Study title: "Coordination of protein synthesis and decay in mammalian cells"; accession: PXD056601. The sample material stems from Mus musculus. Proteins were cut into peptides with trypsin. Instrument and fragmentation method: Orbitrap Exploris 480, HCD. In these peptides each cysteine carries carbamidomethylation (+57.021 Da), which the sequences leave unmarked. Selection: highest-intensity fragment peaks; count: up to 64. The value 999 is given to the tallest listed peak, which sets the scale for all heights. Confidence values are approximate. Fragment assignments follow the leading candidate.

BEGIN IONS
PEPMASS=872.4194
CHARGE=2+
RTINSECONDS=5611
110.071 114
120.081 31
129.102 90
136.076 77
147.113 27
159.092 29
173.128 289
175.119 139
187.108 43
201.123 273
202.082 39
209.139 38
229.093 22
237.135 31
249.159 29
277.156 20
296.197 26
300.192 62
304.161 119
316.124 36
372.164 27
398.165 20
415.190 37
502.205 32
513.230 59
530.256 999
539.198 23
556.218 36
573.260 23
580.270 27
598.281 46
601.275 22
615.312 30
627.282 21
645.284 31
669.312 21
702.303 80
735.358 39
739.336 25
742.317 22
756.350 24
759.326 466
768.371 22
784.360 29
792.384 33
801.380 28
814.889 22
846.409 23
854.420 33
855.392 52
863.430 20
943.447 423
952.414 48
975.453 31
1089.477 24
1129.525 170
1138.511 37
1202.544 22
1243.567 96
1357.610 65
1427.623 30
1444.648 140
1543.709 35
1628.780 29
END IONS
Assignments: 175.119 = y1; 304.161 = y2; 530.256 = y4; 645.284 = y5; 702.303 = y6; 759.326 = y7; 943.447 = y9; 1129.525 = y10; 1243.567 = y11; 1357.610 = y12; 1444.648 = y13; 1543.709 = y14; 201.123 = b2; 300.192 = b3; 615.312 = b6; 801.380 = b7; 415.190 = y3-H2O; 513.230 = y4-NH3; 1427.623 = y13-NH3; 598.281 = b6-NH3; 784.360 = b7-NH3; 854.420 = b8-H2O; 855.392 = b8-NH3; 173.128 = a2; 187.108 = int VS; 202.082 = int SN; 229.093 = int NN; 316.124 = int SNN; 372.164 = int NWA; 502.205 = int SNNW; 159.092 = imm. W
Top candidate: SIVSNNWALGGDPEER [0.99]
Share of listed intensity explained: 78%
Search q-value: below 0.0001
Source protein: Protein transport protein Sec16A (Sec16a, E9QAT4)
Residues: 891-906
Taxon: Mus musculus
Order taken from the database: S1-I2, A8-L9, P13-E14